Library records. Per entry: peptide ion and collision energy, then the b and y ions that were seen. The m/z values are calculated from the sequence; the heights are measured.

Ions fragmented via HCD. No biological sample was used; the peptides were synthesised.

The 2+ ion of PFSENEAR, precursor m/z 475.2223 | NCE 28
175.1190|5.00 = y1
245.1284|21.00 = b2
246.1561|10.00 = y2
332.1605|4.00 = b3
375.1987|2.00 = y3
426.6960|3.00 = y7++
489.2416|8.00 = y4
618.2842|9.00 = y5
704.2886|2.00 = b6
705.3162|100.00 = y6
852.3846|54.00 = y7

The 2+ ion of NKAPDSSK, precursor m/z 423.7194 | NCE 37
147.1128|37.99 = y1
234.1448|22.00 = y2
243.1452|22.00 = b2
267.1319|5.00 = y5++
314.1823|22.00 = b3
321.1768|66.99 = y3
350.6667|1.00 = b7++
366.6980|4.00 = y7++
436.2038|21.00 = y4
526.2620|2.00 = b5
533.2566|100.00 = y5
604.2937|64.01 = y6
613.2940|2.00 = b6
732.3887|4.00 = y7

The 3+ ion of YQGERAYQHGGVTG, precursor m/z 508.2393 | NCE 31
177.0870|45.00 = y2
264.1323|3.00 = y6++
276.1554|1.00 = y3
292.1292|24.00 = b2
390.1983|2.00 = y5
523.2623|1.00 = y10++
527.2573|6.00 = y6
567.2598|9.00 = b9++
587.7836|2.00 = y11++
595.7705|16.00 = b10++
616.2944|100.00 = y12++
624.2812|75.00 = b11++
634.2944|8.00 = b5
673.8154|41.99 = b12++
680.3237|34.01 = y13++
705.3315|9.00 = b6
724.3393|3.00 = b13++
868.3948|2.00 = b7
996.4534|8.00 = b8

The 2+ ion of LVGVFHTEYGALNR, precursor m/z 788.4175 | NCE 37
175.1190|23.00 = y1
213.1598|45.00 = b2
270.1812|66.02 = b3
289.1619|6.00 = y2
369.2496|8.00 = b4
402.2459|5.00 = y3
473.2831|5.00 = y4
516.3181|2.00 = b5
530.3045|24.00 = y5
530.7621|21.00 = y9++
604.2964|4.00 = y10++
653.8306|1.00 = y11++
682.3413|7.00 = y12++
693.3679|49.00 = y6
731.8755|4.00 = y13++
754.4246|2.00 = b7
822.4105|42.99 = y7
883.4672|1.00 = b8
923.4581|100.00 = y8
1060.5171|62.01 = y9
1103.5520|2.00 = b10
1174.5891|1.00 = b11
1207.5854|43.99 = y10
1306.6538|2.00 = y11
1363.6753|21.00 = y12

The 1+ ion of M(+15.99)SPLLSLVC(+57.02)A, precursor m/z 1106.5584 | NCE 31
235.0747|36.01 = b2
250.0856|31.01 = y2
332.1275|20.00 = b3
349.1540|9.00 = y3
445.2115|100.00 = b4
558.2956|43.99 = b5
645.3276|30.00 = b6
758.4117|15.00 = b7
857.4801|10.00 = b8
872.4910|11.00 = y8

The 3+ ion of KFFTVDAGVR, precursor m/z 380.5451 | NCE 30
175.1190|31.01 = y1
201.6266|2.00 = y4++
259.1401|4.00 = y5++
274.1874|10.00 = y2
276.1707|6.00 = b2
331.2088|64.99 = y3
402.2459|68.99 = y4
423.2391|9.00 = b3
506.2665|49.00 = y9++
517.2729|100.00 = y5
524.2867|38.99 = b4
616.3413|4.00 = y6
623.3552|7.00 = b5
738.3821|11.00 = b6

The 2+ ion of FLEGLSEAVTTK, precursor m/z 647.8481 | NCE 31
147.1128|7.00 = y1
248.1605|7.00 = y2
261.1598|56.98 = b2
349.2082|27.00 = y3
390.2024|8.00 = b3
447.2238|8.00 = b4
448.2766|9.00 = y4
517.7719|2.00 = y10++
519.3137|15.00 = y5
560.3079|2.00 = b5
574.3139|2.00 = y11++
647.3399|29.00 = b6
648.3563|32.01 = y6
735.3883|50.98 = y7
848.4724|12.00 = y8
905.4938|64.01 = y9
1034.5364|100.00 = y10
1147.6205|8.00 = y11

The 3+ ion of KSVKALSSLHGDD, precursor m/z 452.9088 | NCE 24
134.0448|31.01 = y1
249.0717|11.00 = y2
306.0932|8.00 = y3
314.2130|17.00 = b6++
315.2027|5.00 = b3
365.6537|8.00 = y7++
422.1958|8.00 = y8++
443.1521|14.00 = y4
443.2976|7.00 = b4
521.7618|18.01 = y10++
526.3166|13.00 = b10++
554.8273|7.00 = b11++
556.2361|5.00 = y5
571.2960|12.00 = y11++
612.3408|8.00 = b12++
614.8120|100.00 = y12++
643.2682|16.00 = y6
730.3002|52.00 = y7
843.3843|13.00 = y8
914.4214|11.00 = y9
1042.5164|4.00 = y10

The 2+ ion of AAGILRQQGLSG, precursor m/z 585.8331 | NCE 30
143.0815|8.00 = b2
163.0713|100.00 = y2
200.1030|5.00 = b3
276.1554|7.00 = y3
313.1870|18.01 = b4
333.1768|5.00 = y4
419.7483|6.00 = b8++
426.2711|21.00 = b5
448.2591|58.98 = b9++
461.2354|4.00 = y5
504.8011|12.00 = b10++
548.3171|11.00 = b11++
550.3146|4.00 = y11++
582.3722|17.00 = b6
710.4308|12.00 = b7
745.3951|27.00 = y7
838.4894|33.01 = b8
858.4792|16.00 = y8
895.5108|81.01 = b9
1008.5949|68.02 = b10

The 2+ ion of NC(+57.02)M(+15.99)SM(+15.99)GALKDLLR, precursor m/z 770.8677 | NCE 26
175.1190|76.17 = y1
275.0808|76.17 = b2
288.2030|19.04 = y2
401.2871|90.48 = y3
422.1162|28.56 = b3
516.3140|42.85 = y4
633.8309|90.48 = y11++
644.4090|42.85 = y5
713.8462|80.96 = y12++
757.4930|38.09 = y6
828.5302|33.33 = y7
885.5516|100.00 = y8
897.3263|33.33 = b8
1032.5870|23.80 = y9
1119.6190|61.91 = y10
1140.4482|33.33 = b10
1266.6544|28.56 = y11
1366.6163|19.04 = b12